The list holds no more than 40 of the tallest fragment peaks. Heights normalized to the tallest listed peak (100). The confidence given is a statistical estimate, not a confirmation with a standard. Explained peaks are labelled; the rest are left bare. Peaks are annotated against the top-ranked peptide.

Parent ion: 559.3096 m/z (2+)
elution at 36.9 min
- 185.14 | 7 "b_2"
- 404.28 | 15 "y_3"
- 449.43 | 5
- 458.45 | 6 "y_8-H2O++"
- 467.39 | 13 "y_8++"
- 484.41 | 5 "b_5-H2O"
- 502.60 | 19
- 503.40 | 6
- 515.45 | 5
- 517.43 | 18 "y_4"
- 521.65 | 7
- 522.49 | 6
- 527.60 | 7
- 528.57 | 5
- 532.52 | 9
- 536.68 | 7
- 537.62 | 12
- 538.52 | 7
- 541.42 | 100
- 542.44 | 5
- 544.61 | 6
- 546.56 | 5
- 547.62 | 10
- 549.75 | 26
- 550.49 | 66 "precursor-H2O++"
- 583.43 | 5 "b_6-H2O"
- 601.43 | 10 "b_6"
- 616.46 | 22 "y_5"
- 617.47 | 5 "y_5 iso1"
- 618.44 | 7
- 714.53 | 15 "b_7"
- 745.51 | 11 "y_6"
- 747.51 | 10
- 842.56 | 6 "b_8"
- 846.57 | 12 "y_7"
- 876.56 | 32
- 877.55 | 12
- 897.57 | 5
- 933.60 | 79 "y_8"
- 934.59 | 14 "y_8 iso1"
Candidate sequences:
* AISTEVLQEK | high, 99%
PTMs: none | Formula: C48H84N12O18 | Theoretical neutral mass: 1116.6027 Da | Explained intensity: 50% | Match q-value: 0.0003 | Protein match: Thiosulfate sulfurtransferase (CD630_01210, Q18CL3) | Neutral mass: 1116.605 Da | Order taken from the database: A1-I2, E9-K10

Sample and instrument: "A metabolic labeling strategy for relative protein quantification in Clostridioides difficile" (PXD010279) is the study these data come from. The biological source of the sample is Clostridioides difficile 630. Sample details: strain: 630Δerm; material: cells; extract: cytosolic protein fraction; medium: brain heart infusion (BHI) complex medium; time: late exponential phase; internal standard: 15N-labelled cells grown on 15N-CDCM. Protein cleavage by trypsin. Peptides were fragmented with CID and the spectra were recorded on LTQ Orbitrap Velos. Fragments were measured at unit resolution, so match them within 0.5 m/z.